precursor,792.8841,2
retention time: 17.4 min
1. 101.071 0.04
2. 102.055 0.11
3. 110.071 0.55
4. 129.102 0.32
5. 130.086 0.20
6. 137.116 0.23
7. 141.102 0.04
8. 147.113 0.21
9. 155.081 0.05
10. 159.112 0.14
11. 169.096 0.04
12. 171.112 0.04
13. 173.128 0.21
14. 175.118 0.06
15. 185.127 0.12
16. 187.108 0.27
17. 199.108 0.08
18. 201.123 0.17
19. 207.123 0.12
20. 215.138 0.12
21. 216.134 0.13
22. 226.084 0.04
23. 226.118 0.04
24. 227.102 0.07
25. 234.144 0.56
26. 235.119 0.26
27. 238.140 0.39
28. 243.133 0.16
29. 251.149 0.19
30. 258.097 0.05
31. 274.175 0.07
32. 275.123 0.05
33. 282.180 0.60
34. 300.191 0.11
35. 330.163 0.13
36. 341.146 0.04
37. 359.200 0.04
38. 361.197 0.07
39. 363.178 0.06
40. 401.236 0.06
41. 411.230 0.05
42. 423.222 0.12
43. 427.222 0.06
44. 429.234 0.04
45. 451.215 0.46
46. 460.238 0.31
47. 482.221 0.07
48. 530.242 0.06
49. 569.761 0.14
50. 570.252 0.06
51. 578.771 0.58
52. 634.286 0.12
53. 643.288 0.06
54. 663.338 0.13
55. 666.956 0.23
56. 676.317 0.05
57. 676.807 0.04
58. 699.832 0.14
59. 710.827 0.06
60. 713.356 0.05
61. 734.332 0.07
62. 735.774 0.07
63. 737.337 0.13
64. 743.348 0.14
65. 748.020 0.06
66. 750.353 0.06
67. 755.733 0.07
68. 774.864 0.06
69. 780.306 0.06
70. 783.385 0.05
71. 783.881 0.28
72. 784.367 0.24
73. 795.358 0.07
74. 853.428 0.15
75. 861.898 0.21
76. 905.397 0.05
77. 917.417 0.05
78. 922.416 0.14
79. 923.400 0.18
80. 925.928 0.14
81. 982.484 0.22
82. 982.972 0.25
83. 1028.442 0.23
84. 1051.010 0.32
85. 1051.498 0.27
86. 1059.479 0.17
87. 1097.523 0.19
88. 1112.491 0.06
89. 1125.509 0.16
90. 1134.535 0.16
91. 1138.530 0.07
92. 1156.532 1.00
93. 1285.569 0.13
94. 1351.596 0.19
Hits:
* VSLEPHQGPGTPESK with a sodium ion in place of a proton (+21.982 Da) (unlocalised) (fairly confident)
Source protein: Nuclear mitotic apparatus protein 1 (NUMA1, Q14980)
Species: Homo sapiens
Neutral mass: 1583.754 Da
Ion assignments:
immonium Q 101.071
immonium E 102.055
immonium H 110.071
y1-H2O 129.102
y1-NH3 130.086
y1 147.113
int GP 155.081
a2 159.112
b2-H2O 169.096
int TP-CO 171.112
int SL-CO 173.128
b2 187.108
int TP 199.108
int SL 201.123
int PH-CO 207.123
int LE-CO 215.138
y2-H2O 216.134
int EP 227.102
y2 234.144
int PH 235.119
int LE 243.133
b3-H2O 282.180
b3 300.191
int SLE 330.163
int PHQ 363.178
a4 401.236
b4 429.234
y4 482.221
y10(2+) 530.242
y11-H2O(2+) 569.761
y11-NH3(2+) 570.252
y11(2+) 578.771
y12-H2O(2+) 634.286
y12(2+) 643.288
b6 663.338
b13(2+) 676.317
y13(2+) 699.832
b14-H2O(2+) 710.827
y14-H2O(2+) 734.332
y7 737.337
y14(2+) 743.348
parent-H2O(2+) 783.881
parent-NH3(2+) 784.367
y9-NH3 905.397
y9 922.416
y10 1059.479
y11-H2O 1138.530
y11 1156.532
y12 1285.569

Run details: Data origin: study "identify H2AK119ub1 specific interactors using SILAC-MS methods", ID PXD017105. Sample organism: Homo sapiens. SILAC-labelled 293T nuclear extract; pull-down with biotinylated H2A or H2AK119ub1 mononucleosomes on streptavidin beads; light and heavy eluates combined, in-gel digested; nano-LC-MS/MS on Easy nLC 1000 with Q Exactive. Experimental condition: strain: HEK293T; material: nuclear extract pull-down; extract: mononucleosome pull-down, in-gel digest; bait: H2AK119ub1 mononucleosome and unmodified H2A mononucleosome mixed. The digesting enzyme was trypsin. The fragmentation method was HCD, and the measurements were made on Q Exactive.